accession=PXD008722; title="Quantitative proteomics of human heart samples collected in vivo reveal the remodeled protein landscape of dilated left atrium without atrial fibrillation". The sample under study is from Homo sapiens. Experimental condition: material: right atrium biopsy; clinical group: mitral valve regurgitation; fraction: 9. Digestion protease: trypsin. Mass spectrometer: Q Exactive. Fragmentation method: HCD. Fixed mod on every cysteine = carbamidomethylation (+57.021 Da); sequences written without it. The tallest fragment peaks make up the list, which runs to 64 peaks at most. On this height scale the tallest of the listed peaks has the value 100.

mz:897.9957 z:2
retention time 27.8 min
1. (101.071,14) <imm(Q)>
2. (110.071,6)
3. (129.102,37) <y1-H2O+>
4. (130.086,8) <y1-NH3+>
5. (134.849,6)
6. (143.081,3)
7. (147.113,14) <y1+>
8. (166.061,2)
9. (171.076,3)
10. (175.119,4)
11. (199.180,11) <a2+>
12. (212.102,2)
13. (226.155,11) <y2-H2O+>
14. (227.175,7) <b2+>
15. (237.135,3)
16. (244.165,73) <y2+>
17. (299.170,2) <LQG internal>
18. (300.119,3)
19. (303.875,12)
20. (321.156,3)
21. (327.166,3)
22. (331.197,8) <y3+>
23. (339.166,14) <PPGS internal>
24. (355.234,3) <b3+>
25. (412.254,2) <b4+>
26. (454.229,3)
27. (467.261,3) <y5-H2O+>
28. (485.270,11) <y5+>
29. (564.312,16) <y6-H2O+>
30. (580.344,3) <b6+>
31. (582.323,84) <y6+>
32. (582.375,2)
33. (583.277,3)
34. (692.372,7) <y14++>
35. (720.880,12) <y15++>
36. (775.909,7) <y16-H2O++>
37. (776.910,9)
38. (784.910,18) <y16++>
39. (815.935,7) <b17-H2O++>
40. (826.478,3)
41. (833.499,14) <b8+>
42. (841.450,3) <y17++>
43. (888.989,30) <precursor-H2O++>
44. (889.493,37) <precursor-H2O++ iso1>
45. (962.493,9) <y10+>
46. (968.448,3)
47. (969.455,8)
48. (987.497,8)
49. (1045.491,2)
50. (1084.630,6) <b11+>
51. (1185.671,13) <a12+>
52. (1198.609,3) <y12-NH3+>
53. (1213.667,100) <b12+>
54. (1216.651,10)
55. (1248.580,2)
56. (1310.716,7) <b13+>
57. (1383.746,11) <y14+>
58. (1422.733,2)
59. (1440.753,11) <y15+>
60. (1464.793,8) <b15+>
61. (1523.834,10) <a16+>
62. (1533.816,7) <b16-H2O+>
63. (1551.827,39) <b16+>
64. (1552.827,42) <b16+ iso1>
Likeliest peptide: LLQGPAPRPPGEPPGSPK
ID confidence: almost certain, 99%
Matched intensity: 87%
From protein: PGC-1 and ERR-induced regulator in muscle protein 1 (PERM1, Q5SV97)
Taxon: Homo sapiens
Observed mass: 1793.977 Da
Residues whose order the peaks leave open: P5-A6, P7-R8, P9-G11, P14-G15